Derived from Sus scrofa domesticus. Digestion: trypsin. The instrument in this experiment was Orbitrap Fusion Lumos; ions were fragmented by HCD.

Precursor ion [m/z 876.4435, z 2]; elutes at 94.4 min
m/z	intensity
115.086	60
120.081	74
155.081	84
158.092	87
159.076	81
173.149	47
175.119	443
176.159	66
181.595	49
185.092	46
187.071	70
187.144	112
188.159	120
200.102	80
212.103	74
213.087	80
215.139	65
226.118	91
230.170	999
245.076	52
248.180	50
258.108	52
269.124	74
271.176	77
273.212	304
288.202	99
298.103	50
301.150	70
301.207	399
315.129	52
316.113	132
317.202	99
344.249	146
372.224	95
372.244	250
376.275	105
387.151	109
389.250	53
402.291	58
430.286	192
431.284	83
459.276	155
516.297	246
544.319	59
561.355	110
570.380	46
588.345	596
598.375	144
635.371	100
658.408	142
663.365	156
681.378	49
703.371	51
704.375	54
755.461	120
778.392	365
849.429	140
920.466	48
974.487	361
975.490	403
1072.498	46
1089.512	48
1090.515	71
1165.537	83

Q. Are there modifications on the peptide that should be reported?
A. Yes, namely a TMT 6/10/11-plex tag on the N-terminus and deamidation on N6.

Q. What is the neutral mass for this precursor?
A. From (m/z − 1.00728) × 2 we get 1750.872 Da.

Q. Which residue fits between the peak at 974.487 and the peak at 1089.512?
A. The gap comes to 115.025. The residue that fits is asparagine (N) with deamidation, residue mass 115.027.

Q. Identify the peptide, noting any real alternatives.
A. [TMT6plex]-AASGFN[Deamidated]AAEDAQTLR (99%)

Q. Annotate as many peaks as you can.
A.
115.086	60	?
120.081	74	imm(F)
155.081	84	?
158.092	87	y1-NH3+
159.076	81	internal AS
173.149	47	?
175.119	443	y1+
176.159	66	?
181.595	49	?
185.092	46	?
187.071	70	internal N[Deamidated]A
187.144	112	internal TL-CO
188.159	120	?
200.102	80	internal AQ
212.103	74	?
213.087	80	?
215.139	65	internal TL
226.118	91	?
230.170	999	whole tag
245.076	52	internal ED
248.180	50	?
258.108	52	internal N[Deamidated]AA
269.124	74	?
271.176	77	y2-NH3+
273.212	304	a1+
288.202	99	y2+
298.103	50	internal AED-H2O
301.150	70	internal AQT
301.207	399	b1+
315.129	52	internal DAQ
316.113	132	internal AED
317.202	99	?
344.249	146	a2+
372.224	95	y3-NH3+
372.244	250	b2+
376.275	105	?
387.151	109	internal N[Deamidated]AAE
389.250	53	y3+
402.291	58	?
430.286	192	?
431.284	83	a3+
459.276	155	b3+
516.297	246	b4+
544.319	59	?
561.355	110	?
570.380	46	?
588.345	596	y5+
598.375	144	?
635.371	100	a5+
658.408	142	?
663.365	156	b5+
681.378	49	?
703.371	51	y6+
704.375	54	?
755.461	120	?
778.392	365	b6+
849.429	140	b7+
920.466	48	b8+
974.487	361	y9+
975.490	403	y9+ isotope
1072.498	46	y10-NH3+
1089.512	48	y10+
1090.515	71	?
1165.537	83	?

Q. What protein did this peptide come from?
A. Annexin A4 (ANXA4, P08132), residues 10 to 24 (not unique: other genes encoding it, 3).

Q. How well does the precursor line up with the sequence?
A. The expected m/z is 876.4417, making the error +2.0 ppm.

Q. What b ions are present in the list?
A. b1, b2, b3, b4, b5, b6, b7 and b8.